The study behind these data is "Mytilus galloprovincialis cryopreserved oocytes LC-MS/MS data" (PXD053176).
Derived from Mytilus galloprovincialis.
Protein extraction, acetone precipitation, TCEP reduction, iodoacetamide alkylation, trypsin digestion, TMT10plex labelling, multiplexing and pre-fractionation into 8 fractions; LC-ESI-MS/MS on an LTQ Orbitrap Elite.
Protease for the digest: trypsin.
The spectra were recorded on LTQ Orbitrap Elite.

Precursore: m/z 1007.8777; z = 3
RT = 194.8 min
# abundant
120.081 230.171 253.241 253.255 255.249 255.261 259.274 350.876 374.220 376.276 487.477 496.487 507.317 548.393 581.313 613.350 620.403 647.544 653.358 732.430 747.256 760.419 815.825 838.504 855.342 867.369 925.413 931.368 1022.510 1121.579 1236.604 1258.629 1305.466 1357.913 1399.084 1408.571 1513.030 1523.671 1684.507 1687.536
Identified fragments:
m/z 376.276: y1 +K(+229.16)
m/z 507.317: y2 +M
m/z 620.403: y3 +L
m/z 374.220: b2 +(+229.16)-GS
m/z 613.350: b5 +APA
m/z 760.419: b6 +F
m/z 1022.510: b8 +FD
m/z 1121.579: b9 +V
m/z 1236.604: b10 +D
m/z 120.081: imm(F)
m/z 230.171: whole tag
Top candidate: (+229.16)-GSAPAFFDVDPAQGTVSVINQALMK(+229.16)
Estimated confidence: 0.90
Chemical formula: C130[13C]8H219N31[15N]2O40S | Precursor error: +2.2 ppm | Cleavages seen: 9 of 24 | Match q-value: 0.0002 | Neutral mass: 3020.611 Da